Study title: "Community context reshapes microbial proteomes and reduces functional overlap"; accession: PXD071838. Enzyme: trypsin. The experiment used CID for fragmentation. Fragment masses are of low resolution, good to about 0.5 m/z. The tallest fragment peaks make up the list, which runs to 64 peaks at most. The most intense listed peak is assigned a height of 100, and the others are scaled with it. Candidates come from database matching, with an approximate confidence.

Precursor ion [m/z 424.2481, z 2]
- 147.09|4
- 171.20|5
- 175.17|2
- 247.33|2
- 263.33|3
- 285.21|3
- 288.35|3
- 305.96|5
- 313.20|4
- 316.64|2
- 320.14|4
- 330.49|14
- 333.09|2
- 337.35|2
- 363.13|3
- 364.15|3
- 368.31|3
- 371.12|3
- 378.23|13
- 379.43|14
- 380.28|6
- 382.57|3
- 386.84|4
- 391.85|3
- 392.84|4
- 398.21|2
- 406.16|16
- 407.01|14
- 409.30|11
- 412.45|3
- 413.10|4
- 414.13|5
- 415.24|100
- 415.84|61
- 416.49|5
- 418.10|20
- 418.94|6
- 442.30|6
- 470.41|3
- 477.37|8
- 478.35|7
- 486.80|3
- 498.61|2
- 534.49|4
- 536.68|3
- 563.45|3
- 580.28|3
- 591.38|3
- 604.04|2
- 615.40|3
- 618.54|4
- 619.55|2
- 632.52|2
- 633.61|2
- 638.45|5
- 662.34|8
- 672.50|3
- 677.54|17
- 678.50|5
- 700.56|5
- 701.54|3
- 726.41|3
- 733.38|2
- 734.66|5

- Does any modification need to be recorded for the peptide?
  Nope.

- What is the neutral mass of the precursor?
  846.482 Da, where the mass equals 2 times (m/z − 1.00728).

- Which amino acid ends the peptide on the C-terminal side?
  K, that is, lysine.

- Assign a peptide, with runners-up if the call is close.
  LGSLVSSGK 85%

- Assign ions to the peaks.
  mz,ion
415.24,p-H2O 2+
677.54,y7
330.49,y7-H2O 2+
378.23,y4
477.37,y5
678.50,y7 isotope
171.20,b2
147.09,y1
470.41,b5

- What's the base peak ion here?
  The signal at m/z 415.24 is annotated p-H2O 2+: the whole peptide after loss of water.

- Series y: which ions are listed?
  y1, y4, y5 and y7.

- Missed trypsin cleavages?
  The peptide contains none.

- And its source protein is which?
  Threonine dehydrogenase (SAMN02745229_01449, A0A1M5YFM8, Butyrivibrio fibrisolvens), residues 305 to 313.